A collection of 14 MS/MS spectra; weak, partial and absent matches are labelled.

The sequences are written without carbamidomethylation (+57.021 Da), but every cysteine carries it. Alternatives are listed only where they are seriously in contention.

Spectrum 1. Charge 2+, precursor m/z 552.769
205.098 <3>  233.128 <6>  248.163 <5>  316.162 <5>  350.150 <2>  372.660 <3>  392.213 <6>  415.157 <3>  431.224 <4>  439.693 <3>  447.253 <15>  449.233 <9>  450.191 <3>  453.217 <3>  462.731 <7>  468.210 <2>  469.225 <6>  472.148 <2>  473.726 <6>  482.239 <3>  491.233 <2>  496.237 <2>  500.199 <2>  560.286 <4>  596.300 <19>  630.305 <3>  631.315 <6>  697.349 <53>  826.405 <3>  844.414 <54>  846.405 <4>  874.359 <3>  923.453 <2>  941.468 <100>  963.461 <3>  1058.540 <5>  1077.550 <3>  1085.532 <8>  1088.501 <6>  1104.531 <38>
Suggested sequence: YPFTFGSGTK
Assignment confidence: 75%
Other possibilities: another sequence or form, probability 25%
Fragment ions: int. FG 205.098, a2 233.128, y2 248.163, y4 392.213, y5-H2O 431.224, y5 449.233, y6 596.300, y7 697.349, y8-H2O 826.405, y8 844.414, y9-H2O 923.453, y9 941.468, precursor 1104.531

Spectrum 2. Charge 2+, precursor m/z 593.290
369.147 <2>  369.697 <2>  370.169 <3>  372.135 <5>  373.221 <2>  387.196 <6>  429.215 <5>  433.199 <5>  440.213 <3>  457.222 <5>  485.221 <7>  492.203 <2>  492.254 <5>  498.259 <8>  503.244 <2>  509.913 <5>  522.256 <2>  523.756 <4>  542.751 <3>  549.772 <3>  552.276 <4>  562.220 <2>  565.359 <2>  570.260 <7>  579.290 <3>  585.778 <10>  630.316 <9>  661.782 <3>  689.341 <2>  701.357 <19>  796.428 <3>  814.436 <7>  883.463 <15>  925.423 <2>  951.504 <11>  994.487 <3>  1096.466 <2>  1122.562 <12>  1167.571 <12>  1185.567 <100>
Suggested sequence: M[Oxidation]SHLASGVPDR
Assignment confidence: 75%
Other possibilities: another sequence or form, probability 25%
Fragment ions: y3-NH3 370.169, b3 372.135, y3 387.196, a4 457.222, b4 485.221, b5-CH4SO 492.254, b6-CH4SO 579.290, y6 630.316, y7 701.357, y8-H2O 796.428, y8 814.436, y9 951.504, precursor 1185.567

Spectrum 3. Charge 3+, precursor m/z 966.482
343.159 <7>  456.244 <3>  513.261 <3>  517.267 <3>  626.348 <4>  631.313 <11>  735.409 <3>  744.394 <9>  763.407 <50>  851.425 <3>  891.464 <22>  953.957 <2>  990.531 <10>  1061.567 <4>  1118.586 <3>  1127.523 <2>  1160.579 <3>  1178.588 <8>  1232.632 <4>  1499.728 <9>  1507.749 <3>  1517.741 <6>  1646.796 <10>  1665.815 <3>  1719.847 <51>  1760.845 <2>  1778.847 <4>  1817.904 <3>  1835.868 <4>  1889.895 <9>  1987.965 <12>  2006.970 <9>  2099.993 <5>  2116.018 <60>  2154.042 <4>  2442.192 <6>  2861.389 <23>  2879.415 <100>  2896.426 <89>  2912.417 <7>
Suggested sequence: NEVIGIHW[Oxidation]GGVPNEFNGAVFINENVR
Assignment confidence: 70%
Other possibilities: another sequence or form, probability 30%
Fragment ions: b3 343.159, b4 456.244, b5 513.261, y4 517.267, b6 626.348, y5 631.313, a7 735.409, y6 744.394, b7 763.407, y15-H2O^2 851.425, y7 891.464, y8 990.531, y9 1061.567, y10 1118.586, y20-H2O^2 1127.523, b11-H2O 1160.579, b11 1178.588, y11 1232.632, b15 1665.815, y15 1719.847, b18-H2O 1889.895, b19 2006.970, b20 2154.042, y22 2442.192

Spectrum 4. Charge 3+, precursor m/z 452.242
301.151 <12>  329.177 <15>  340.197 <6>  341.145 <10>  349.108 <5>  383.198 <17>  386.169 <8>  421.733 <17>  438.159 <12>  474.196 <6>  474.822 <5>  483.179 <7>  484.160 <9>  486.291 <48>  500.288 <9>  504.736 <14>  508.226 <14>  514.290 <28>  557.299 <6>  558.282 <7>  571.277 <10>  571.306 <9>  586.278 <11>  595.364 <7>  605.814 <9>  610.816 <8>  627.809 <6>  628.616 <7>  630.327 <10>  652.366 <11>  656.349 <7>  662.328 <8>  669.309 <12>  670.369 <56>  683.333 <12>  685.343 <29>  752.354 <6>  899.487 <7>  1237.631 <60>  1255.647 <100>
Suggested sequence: no peptide assigned

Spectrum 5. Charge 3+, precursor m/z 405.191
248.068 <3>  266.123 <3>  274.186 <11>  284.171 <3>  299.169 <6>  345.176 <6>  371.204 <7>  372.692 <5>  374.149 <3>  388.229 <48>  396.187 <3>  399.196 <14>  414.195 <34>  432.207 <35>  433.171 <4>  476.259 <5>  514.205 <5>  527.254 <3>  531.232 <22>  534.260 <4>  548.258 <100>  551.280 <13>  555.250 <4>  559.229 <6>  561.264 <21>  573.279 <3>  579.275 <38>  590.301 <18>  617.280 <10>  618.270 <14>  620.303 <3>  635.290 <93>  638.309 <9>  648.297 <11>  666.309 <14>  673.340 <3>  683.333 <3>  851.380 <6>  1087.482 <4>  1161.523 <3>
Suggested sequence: KTDSFSCNVR
Assignment confidence: 99%
Fragment ions: int. SC 248.068, y4-NH3^2 266.123, y2 274.186, b3 345.176, y3-NH3 371.204, int. CNV 374.149, y3 388.229, b4-H2O 414.195, b4 432.207, y4-NH3 531.232, y4 548.258, a5 551.280, b5-H2O 561.264, b5 579.275, y5-H2O 617.280, y5-NH3 618.270, y5 635.290, a6 638.309, b6-H2O 648.297, b6 666.309, y7-H2O 851.380

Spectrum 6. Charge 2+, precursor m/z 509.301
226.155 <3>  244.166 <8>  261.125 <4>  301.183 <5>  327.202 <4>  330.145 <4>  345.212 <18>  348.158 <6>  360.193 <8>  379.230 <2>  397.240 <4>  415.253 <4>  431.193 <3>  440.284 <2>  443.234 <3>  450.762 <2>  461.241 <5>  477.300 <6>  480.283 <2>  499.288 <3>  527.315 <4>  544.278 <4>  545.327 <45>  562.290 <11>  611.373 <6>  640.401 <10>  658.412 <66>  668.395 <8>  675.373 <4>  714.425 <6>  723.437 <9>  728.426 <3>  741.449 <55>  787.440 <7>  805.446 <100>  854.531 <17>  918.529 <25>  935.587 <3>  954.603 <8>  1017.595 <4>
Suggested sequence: VLM[Oxidation]ISLTPK
Assignment confidence: 99%
Fragment ions: y2-H2O 226.155, y2 244.166, int. LM[Oxidation] 261.125, y3-H2O 327.202, int. M[Oxidation]IS-H2O 330.145, y3 345.212, int. M[Oxidation]IS 348.158, b3 360.193, int. ISLT 415.253, y4-H2O 440.284, y8-H2O^2 450.762, int. LM[Oxidation]IS 461.241, precursor-CH4SO^2 477.300, y5-H2O 527.315, y5 545.327, y6-H2O 640.401, y6 658.412, y7-CH4SO 741.449, y7-H2O 787.440, y7 805.446, y8-CH4SO 854.531, y8 918.529, precursor 1017.595

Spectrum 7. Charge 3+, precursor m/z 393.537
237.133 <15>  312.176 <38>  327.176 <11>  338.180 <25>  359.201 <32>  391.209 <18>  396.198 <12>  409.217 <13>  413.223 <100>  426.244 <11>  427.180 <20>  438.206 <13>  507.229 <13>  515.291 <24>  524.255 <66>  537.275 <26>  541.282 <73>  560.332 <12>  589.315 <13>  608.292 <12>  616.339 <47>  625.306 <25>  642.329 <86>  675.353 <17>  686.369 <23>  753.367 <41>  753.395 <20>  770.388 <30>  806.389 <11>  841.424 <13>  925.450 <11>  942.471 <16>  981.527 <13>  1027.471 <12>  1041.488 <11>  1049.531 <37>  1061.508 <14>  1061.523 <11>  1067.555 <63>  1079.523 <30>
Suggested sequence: VHTAQTQTHR
Assignment confidence: 99%
Fragment ions: b2 237.133, y2 312.176, b3 338.180, b4-H2O 391.209, y3-NH3 396.198, b4 409.217, y3 413.223, int. HTAQ 438.206, y4-NH3 524.255, b5 537.275, y4 541.282, y5-NH3 625.306, y5 642.329, y6-NH3 753.367, y6 770.388, y7 841.424, y8-NH3 925.450, y8 942.471, y9-H2O 1061.523, y9 1079.523

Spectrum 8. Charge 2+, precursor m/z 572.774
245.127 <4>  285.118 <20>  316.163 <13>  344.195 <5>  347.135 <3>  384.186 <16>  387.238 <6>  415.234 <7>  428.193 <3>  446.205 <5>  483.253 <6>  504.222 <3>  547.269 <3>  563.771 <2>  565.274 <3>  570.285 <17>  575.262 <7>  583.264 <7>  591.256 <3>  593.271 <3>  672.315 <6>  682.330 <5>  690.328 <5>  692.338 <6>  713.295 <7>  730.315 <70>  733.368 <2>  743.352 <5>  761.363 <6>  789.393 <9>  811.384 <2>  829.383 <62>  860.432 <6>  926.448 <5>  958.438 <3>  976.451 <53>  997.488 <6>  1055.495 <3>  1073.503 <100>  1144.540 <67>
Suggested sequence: APFVCSVVHE
Assignment confidence: 99%
Fragment ions: int. PF 245.127, y2 285.118, b3 316.163, int. PFV 344.195, int. VCS 347.135, y3 384.186, a4 387.238, b4 415.234, int. VCSV 446.205, y4 483.253, int. PFVC 504.222, a5 547.269, precursor-H2O^2 563.771, y5 570.285, b5 575.262, int. PFVCS 591.256, int. PFVCSV 690.328, y6 730.315, a7 733.368, b7-H2O 743.352, b7 761.363, y7 829.383, b8 860.432, y8-H2O 958.438, y8 976.451, b9 997.488, y9-H2O 1055.495, y9 1073.503, precursor 1144.540

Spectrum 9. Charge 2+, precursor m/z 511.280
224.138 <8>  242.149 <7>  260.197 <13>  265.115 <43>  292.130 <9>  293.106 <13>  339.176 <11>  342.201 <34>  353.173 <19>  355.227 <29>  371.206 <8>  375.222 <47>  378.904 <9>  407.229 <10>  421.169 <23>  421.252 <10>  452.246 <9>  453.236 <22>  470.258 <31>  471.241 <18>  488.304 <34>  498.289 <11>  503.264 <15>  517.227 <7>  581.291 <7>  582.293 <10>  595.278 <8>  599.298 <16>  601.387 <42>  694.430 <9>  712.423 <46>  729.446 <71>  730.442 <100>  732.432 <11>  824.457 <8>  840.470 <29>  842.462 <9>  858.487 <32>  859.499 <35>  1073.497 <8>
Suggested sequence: YQELLDIK
Assignment confidence: 99%
Fragment ions: y2 260.197, b2 292.130, int. LLD 342.201, y3 375.222, b3 421.169, int. ELLD 471.241, y4 488.304, b4-NH3 517.227, y5 601.387, y6-H2O 712.423, y6 730.442, y7-H2O 840.470, y7 858.487

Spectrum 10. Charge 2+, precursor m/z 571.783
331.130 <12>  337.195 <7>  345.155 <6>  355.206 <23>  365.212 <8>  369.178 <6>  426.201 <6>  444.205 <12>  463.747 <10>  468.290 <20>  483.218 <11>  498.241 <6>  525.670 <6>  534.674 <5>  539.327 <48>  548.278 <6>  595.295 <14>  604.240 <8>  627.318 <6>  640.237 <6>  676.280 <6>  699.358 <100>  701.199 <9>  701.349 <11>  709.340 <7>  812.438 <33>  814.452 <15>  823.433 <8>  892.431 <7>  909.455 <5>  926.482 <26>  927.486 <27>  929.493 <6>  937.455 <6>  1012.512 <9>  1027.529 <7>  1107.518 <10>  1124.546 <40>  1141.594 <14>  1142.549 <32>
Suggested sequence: DTNLCAIHAK
Assignment confidence: 99%
Fragment ions: y3-H2O 337.195, int. LCA 345.155, y3 355.206, b4-H2O 426.201, b4 444.205, y8^2 463.747, y4 468.290, y5 539.327, b5 604.240, y6 699.358, y7 812.438, y8-NH3 909.455, y8 926.482, y8 13C 927.486, y9 1027.529, precursor 1142.549

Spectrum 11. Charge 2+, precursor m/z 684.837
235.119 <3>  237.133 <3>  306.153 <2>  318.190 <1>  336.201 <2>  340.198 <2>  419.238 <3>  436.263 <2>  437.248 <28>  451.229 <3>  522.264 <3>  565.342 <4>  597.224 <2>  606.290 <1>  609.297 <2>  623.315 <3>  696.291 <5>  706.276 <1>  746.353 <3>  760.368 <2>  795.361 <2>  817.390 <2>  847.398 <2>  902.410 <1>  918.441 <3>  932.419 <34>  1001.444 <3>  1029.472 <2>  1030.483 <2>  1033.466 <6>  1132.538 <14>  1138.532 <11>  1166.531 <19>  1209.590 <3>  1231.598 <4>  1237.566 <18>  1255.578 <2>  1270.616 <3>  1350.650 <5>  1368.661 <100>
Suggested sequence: HVVDATHGDPHAL
Assignment confidence: 99%
Fragment ions: int. PH 235.119, b2 237.133, int. PHA 306.153, b3-H2O 318.190, b3 336.201, y3 340.198, y4-H2O 419.238, y4 437.248, b4 451.229, b5 522.264, y6 609.297, b6 623.315, y7 746.353, b7 760.368, b8 817.390, y8 847.398, y9 918.441, b9 932.419, b10 1029.472, b10 13C 1030.483, y10 1033.466, y11 1132.538, a11 1138.532, b11 1166.531, y12 1231.598, b12 1237.566, precursor 1368.661

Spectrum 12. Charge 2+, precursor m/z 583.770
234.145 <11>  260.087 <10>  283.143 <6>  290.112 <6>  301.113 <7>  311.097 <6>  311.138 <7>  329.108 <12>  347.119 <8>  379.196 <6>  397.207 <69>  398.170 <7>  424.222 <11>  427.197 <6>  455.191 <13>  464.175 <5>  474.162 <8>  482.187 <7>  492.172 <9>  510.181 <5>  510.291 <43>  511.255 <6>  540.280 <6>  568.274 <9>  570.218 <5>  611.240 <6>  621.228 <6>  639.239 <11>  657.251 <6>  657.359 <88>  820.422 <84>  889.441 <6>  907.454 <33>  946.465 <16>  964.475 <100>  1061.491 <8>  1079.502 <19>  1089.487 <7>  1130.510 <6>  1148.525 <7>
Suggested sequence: SDGSYFIYSK
Assignment confidence: 99%
Fragment ions: y2 234.145, b3 260.087, int. YF-CO 283.143, int. YF 311.138, b4-H2O 329.108, b4 347.119, y3-H2O 379.196, y3 397.207, int. SYF 398.170, int. YFI 424.222, int. GSYF 455.191, a5 482.187, b5-H2O 492.172, b5 510.181, y4 510.291, int. SYFI 511.255, b6-H2O 639.239, b6 657.251, y5 657.359, y6 820.422, y7-H2O 889.441, y7 907.454, y8-H2O 946.465, y8 964.475, y9-H2O 1061.491, y9 1079.502

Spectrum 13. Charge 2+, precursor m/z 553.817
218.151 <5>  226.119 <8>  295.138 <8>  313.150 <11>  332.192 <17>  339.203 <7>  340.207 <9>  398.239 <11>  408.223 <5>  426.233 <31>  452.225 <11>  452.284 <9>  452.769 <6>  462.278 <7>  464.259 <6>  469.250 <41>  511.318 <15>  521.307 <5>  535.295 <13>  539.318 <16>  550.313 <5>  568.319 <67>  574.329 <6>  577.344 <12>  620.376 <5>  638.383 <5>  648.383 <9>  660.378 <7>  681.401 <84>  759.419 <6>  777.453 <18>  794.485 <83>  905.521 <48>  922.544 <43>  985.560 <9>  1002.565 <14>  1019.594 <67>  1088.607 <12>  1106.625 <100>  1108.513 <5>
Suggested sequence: SPQLLVHNAK
Assignment confidence: 75%
Other possibilities: another sequence or form, probability 25%
Fragment ions: y2 218.151, int. PQ 226.119, b3-H2O 295.138, b3 313.150, y3 332.192, int. PQL 339.203, a4 398.239, b4-H2O 408.223, b4 426.233, y4-NH3 452.225, int. PQLL 452.284, int. LVHN 464.259, y4 469.250, b5-H2O 521.307, b5 539.318, y5 568.319, b6-H2O 620.376, b6 638.383, y6 681.401, y7-NH3 777.453, y7 794.485, y8-NH3 905.521, y8 922.544, y9-NH3 1002.565, y9 1019.594, precursor 1106.625

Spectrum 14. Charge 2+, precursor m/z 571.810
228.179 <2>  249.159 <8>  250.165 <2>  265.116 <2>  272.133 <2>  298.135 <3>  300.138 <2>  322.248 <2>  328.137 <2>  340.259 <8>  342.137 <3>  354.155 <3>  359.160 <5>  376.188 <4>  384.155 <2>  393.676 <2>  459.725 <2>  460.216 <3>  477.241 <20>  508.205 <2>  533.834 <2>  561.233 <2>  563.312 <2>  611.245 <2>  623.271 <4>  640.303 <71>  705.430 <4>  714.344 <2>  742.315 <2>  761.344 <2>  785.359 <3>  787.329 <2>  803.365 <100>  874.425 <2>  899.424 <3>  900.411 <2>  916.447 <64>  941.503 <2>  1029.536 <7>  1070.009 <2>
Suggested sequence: LLIYYTSNR
Assignment confidence: 75%
Other possibilities: another sequence or form, probability 25%
Fragment ions: int. YT 265.116, y2-NH3 272.133, b3-H2O 322.248, b3 340.259, y3 376.188, y6-NH3^2 393.676, y4-NH3 460.216, y4 477.241, y5-NH3 623.271, y5 640.303, y6-H2O 785.359, y6 803.365, y7-NH3 899.424, y7 916.447, y8 1029.536

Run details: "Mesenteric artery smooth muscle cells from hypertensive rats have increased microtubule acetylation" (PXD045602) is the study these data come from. Species sampled: Rattus norvegicus. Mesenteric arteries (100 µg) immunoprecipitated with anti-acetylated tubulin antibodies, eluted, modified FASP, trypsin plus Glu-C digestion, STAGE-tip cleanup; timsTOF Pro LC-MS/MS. Proteins were digested with trypsin. Mass spectrometer: timsTOF Pro. The software merged each recognised isotope cluster into one peak at charge 1.